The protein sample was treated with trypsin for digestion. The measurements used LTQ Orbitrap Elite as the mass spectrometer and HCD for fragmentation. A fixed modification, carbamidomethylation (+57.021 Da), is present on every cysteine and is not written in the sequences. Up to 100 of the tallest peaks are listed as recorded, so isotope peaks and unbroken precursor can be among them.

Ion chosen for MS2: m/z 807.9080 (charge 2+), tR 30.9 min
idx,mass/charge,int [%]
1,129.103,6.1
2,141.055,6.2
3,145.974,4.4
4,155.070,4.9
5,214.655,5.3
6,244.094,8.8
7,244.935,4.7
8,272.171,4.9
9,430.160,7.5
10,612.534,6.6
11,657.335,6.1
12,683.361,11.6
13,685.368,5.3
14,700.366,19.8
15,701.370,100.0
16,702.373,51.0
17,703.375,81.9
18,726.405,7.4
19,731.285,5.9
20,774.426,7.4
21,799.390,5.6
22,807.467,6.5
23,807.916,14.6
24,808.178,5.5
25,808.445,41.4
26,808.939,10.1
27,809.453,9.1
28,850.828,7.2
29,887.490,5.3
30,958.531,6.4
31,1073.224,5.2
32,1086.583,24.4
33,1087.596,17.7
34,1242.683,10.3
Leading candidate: NEEGVGAALQSSSLPR
Match probability: 0.99
Elemental formula: C66H111N21O26 | Theoretical neutral mass: 1613.8009 Da | Error: +0.3 ppm | Intensity explained: 15%
Assigned peaks: 244.094 = b2 | 272.171 = y2 | 430.160 = b4 | 774.426 = y7 | 799.390 = prec-NH3^2+ | 887.490 = y8 | 958.531 = y9 | 1086.583 = y11 | 1242.683 = y13